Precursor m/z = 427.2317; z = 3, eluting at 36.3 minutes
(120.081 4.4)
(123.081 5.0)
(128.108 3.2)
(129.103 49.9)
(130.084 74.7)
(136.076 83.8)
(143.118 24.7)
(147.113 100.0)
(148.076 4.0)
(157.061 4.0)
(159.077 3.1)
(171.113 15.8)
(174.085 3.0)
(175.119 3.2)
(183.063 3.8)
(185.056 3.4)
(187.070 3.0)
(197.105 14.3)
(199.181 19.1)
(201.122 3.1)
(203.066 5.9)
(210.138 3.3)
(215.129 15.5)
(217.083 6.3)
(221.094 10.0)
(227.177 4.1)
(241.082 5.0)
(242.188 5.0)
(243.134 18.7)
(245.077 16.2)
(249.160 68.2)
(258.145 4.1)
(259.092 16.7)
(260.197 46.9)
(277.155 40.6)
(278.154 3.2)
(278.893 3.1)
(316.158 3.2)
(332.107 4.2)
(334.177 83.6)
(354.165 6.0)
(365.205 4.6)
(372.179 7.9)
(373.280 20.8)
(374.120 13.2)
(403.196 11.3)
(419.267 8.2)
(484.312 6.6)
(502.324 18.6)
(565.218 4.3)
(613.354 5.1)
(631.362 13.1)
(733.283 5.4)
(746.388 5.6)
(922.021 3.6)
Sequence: LYGLSDEELIK
Match probability: 99%
Modified residues: none
Calculated monoisotopic mass: 1278.6707 Da
Share of listed intensity explained: 79%
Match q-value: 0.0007
Protein match: DNA-directed RNA polymerase subunit beta (PF1564, Q8U0M3)
Protein's organism: Pyrococcus furiosus
Residues whose order the peaks leave open: L1-Y2, L4-S5
Interpreted peaks: y1 at 147.113; y2 at 260.197; y3 at 373.280; y4 at 502.324; y5 at 631.362; y6 at 746.388; b2 at 277.155; b3 at 334.177; y1-H2O at 129.103; y2-H2O at 242.188; y4-H2O at 484.312; y5-H2O at 613.354; a2 at 249.160; int GL-CO at 143.118; int GL at 171.113; int SD-H2O at 185.056; int LI-CO at 199.181; int LS at 201.122; int SD at 203.066; int DE-CO at 217.083; int YG at 221.094; int LI at 227.177; int EE-H2O at 241.082; int EL at 243.134; int DE at 245.077; int GLS at 258.145; int EE at 259.092; int SDE at 332.107; int EEL-H2O at 354.165; int EEL at 372.179; int DEE at 374.120; imm. Y at 136.076

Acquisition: The origin of the sample is Pyrococcus furiosus. Sample details: material: His-tag affinity eluate from cell lysate; genotype: His-tagged rpoD (RNA polymerase subunit D); treatment: pulldown bait: His-tagged RNA polymerase; time: 12 hours growth; medium: half-strength SME with yeast extract, peptone, pyruvate; setting: 95 °C, anaerobic. Proteolytic enzyme: trypsin. Instrument = Q Exactive HF.